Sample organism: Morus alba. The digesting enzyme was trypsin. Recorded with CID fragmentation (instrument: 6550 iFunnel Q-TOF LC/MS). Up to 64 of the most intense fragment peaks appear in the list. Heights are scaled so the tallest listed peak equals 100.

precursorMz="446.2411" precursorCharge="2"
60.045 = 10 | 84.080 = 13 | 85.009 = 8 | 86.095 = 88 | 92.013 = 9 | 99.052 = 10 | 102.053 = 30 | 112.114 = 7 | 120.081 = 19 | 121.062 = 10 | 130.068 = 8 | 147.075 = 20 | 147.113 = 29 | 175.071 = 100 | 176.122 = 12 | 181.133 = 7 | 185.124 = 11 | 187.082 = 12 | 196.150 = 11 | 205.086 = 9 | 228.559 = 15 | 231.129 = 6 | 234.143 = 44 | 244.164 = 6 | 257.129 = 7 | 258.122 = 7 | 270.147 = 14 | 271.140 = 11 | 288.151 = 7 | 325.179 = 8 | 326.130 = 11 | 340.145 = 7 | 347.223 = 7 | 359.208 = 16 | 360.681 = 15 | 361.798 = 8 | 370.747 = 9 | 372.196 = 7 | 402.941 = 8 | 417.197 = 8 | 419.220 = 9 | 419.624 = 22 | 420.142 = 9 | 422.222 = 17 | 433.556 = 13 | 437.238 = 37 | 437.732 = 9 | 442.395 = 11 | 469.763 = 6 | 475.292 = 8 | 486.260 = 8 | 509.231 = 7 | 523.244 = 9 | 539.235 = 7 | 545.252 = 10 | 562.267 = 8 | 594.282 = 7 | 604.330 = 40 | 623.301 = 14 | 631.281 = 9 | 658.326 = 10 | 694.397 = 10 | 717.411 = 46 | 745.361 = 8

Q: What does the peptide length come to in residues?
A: 8 residues long.

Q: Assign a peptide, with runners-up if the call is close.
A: SSLEQISK
Confidence: 0.99

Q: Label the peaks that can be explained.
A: 147.113 (y1); 234.143 (y2); 347.223 (y3); 475.292 (y4); 604.330 (y5); 717.411 (y6); 359.208 (y6++); 175.071 (b2); 288.151 (b3); 417.197 (b4); 545.252 (b5); 658.326 (b6); 745.361 (b7); 270.147 (b3-H2O); 60.045 (a1); 147.075 (a2); 437.238 (prec-H2O++); 437.732 (prec-NH3++); 84.080 (imm(K-NH3)); 86.095 (imm(L/I))

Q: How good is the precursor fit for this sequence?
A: -3.7 ppm, based on a calculated m/z of 446.2427.

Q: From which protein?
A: Imidazole glycerol phosphate synthase hisHF (L484_008077, W9R2X5, Morus notabilis), residues 535 to 542.